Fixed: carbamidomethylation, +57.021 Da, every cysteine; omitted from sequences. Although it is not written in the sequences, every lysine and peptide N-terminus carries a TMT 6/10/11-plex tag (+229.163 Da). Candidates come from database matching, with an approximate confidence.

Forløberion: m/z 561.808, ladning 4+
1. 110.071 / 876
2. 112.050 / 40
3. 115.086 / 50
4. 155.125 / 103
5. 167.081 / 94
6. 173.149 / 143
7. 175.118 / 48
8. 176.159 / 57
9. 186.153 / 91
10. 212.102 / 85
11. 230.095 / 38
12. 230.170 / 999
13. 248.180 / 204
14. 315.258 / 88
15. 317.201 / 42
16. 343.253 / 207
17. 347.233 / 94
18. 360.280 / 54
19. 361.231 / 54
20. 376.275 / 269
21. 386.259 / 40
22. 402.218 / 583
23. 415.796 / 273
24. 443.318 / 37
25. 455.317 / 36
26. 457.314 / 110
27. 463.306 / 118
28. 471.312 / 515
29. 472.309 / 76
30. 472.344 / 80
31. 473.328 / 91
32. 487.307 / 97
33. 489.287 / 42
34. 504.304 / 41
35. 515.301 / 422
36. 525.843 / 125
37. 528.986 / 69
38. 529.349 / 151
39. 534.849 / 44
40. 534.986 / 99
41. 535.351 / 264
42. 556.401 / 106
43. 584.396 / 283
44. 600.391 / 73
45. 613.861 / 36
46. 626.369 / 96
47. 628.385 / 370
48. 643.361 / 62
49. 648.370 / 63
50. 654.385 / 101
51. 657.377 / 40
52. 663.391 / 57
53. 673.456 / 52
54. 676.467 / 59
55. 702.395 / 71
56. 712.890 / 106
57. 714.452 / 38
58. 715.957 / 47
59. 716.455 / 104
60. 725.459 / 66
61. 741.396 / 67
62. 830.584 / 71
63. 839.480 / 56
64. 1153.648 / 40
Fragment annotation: y1+ = 376.275; y3+ = 830.584; y3++ = 415.796; b2+ = 402.218; b3+ = 515.301; b4+ = 628.385; b6+ = 839.480; y4-H3PO4++ = 457.314; y5-H3PO4++ = 525.843; y7-H3PO4++ = 654.385; a3+ = 487.307; a4+ = 600.391; immonium H = 110.071; whole tag = 230.170
Proposed peptide: GDILPNPCHT(+79.97)PKK
Probability correct: 0.98
Modifications: phosphorylation on T10
Calculated mass: 2243.2106 Da
Intensity explained: 49%
Cleavages seen: 6 of 12
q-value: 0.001
Order not fixed by the main ion series: G1-D2, P5-N6, P7-T10, P11-K12

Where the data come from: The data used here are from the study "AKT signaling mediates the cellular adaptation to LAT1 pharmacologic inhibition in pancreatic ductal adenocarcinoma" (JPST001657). The material is from Homo sapiens. Cleaved with trypsin. These spectra were measured on Q Exactive.